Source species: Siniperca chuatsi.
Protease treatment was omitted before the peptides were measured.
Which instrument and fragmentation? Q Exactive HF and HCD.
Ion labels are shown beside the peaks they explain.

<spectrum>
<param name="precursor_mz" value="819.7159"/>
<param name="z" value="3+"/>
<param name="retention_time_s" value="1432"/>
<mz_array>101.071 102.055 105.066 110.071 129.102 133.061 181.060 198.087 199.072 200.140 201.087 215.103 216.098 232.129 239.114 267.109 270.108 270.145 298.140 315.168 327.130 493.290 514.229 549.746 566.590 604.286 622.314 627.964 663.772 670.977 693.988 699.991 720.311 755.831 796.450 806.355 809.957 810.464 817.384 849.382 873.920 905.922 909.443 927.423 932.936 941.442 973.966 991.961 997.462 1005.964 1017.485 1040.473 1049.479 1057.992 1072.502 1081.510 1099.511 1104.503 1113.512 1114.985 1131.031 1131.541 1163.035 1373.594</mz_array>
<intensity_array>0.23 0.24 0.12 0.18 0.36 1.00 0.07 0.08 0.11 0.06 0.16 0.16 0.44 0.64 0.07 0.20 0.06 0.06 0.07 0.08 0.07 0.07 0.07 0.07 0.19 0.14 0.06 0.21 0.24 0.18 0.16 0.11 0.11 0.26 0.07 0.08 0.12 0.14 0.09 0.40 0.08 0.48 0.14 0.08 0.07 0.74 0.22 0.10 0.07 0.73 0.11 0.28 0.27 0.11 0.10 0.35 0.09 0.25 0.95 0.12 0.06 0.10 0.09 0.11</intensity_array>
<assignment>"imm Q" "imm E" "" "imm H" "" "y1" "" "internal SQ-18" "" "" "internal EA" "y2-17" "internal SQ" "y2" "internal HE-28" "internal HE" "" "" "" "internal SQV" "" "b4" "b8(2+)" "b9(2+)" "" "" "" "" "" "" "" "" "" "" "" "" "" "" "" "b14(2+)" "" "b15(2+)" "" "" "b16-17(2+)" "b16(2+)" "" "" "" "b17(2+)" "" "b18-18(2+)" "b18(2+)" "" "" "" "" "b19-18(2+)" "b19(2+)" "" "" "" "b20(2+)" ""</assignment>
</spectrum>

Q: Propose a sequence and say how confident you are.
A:
* KVQHEM[Oxidation]EEAQERADIAESQVN (0.99)